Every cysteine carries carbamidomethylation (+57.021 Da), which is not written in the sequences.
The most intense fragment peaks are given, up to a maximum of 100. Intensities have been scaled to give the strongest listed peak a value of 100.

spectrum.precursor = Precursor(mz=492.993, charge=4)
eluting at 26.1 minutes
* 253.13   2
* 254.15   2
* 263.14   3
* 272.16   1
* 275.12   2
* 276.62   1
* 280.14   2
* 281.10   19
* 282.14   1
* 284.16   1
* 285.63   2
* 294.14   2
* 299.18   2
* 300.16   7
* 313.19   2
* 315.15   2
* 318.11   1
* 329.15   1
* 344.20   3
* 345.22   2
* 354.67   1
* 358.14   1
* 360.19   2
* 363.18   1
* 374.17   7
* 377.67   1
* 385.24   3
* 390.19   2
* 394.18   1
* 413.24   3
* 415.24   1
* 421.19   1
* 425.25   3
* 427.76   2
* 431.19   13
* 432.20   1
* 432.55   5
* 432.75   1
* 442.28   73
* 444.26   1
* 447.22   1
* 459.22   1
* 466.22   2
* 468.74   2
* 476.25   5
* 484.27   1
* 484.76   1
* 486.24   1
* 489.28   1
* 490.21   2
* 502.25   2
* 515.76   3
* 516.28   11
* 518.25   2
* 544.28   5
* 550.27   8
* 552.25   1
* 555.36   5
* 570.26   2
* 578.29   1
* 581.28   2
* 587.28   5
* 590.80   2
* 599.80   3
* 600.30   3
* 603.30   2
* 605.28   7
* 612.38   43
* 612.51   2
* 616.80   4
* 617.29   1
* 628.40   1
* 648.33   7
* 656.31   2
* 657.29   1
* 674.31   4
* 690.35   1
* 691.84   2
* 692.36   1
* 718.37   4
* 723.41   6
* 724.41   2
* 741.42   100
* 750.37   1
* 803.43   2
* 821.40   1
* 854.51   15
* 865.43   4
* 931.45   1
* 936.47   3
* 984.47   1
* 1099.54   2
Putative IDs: {"TKGDGQSPVYAFLSQHHP": "99%"}
Modifications: none; Calculated monoisotopic mass: 1967.9490 Da; Backbone bonds with an ion: 12 of 17; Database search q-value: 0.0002; Source protein: Glutathione peroxidase (MXAN_2389, Q1D9R4); Precursor neutral mass: 1967.943 Da; Residues whose order the peaks leave open: T1-G5, H17-P18
Assignments:
253.13: y_2+
390.19: y_3+
518.25: y_4+
605.28: y_5+
718.37: y_6+
865.43: y_7+
936.47: y_8+
468.74: y_8++
1099.54: y_9+
550.27: y_9++
599.80: y_10++
648.33: y_11++
432.55: y_11+++
691.84: y_12++
459.22: b_5+
587.28: b_6+
294.14: b_6++
674.31: b_7+
590.80: y_10-H2O++
570.26: b_6-NH3+
285.63: b_6-NH3++
656.31: b_7-H2O+
657.29: b_7-NH3+
329.15: b_7-NH3++
377.67: b_8-NH3++
617.29: b_12-H2O++
600.30: y_10++ isotope

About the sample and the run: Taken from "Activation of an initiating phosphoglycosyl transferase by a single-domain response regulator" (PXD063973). Sample from Myxococcus xanthus DK 1622. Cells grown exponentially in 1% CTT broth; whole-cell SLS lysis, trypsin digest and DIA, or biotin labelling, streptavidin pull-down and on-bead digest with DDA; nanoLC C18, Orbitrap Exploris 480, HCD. Recorded for this sample: strain: DK1622 background; material: cells. enzyme=trypsin. Fragmentation by HCD; spectra measured on Orbitrap Exploris 480.